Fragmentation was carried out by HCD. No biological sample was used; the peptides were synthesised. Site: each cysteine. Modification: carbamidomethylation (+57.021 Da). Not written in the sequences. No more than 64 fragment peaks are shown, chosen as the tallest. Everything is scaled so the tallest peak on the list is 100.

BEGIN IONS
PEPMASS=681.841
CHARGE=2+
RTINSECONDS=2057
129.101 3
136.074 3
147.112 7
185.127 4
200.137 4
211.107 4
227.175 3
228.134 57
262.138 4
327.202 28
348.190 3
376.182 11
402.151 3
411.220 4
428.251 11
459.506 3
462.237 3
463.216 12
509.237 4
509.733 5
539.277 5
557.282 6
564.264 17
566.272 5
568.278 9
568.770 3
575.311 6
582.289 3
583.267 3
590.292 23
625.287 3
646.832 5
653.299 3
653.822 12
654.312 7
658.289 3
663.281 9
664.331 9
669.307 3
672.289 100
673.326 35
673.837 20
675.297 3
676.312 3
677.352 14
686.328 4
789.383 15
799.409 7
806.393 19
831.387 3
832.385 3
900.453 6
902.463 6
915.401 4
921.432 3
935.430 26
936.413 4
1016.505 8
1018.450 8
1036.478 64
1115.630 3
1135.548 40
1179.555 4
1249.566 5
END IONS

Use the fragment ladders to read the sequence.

In neutral form, the 2+ precursor at m/z 681.841 has a mass of 1361.667 Da.

Reading the y ions from the C-terminus, with water plus a proton (19.018) as the start:
y1 147.112: +128.094 = K
y2 262.138: +115.026 = D
y3 376.182: +114.044 = N
y4 463.216: +87.034 = S
y5 564.264: +101.048 = T
y6 677.352: +113.088 = L/I
y7 806.393: +129.041 = E
y8 935.430: +129.037 = E
y9 1036.478: +101.048 = T
y10 1135.548: +99.070 = V
MH+ minus the last y ion: 227.13 = maybe A + R, or L/I + N, or Q + V; order not shown

b ions read from the N-terminal end; the starting point is a proton (1.007):
b2 228.134: +227.127 = maybe A + R, or L/I + N, or Q + V; order not shown
b3 327.202: +99.068 = V
b4 428.251: +101.049 = T
b5 557.282: +129.031 = E
b6 686.328: +129.046 = E
b7 799.409: +113.081 = L/I
b8 900.453: +101.044 = T

These steps get as far as <227.127>VTEELTSNDK, leaving the gaps open. Mass does not tell L from I, so L stands for either.

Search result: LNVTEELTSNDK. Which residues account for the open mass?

Gap 227.127 -> LN (227.127)
Whole peptide: calculated 1361.667 Da, measured 1361.667.

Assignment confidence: almost certain, 99%
Fragment matches:
ion	m/z
y1-H2O	129.101
y1	147.112
a2	200.137
b2-NH3	211.107
b2	228.134
y2	262.138
b3	327.202
y3	376.182
b4-NH3	411.220
b4	428.251
y4	463.216
y9-H2O 2+	509.733
b5-H2O	539.277
b5	557.282
y5	564.264
y10 2+	568.278
y11 2+	625.287
b6-NH3	669.307
prec-NH3 2+	673.326
y6	677.352
b6	686.328
b7	799.409
y7	806.393
b8	900.453
y8	935.430
y9-H2O	1018.450
y9	1036.478
y10	1135.548
y11	1249.566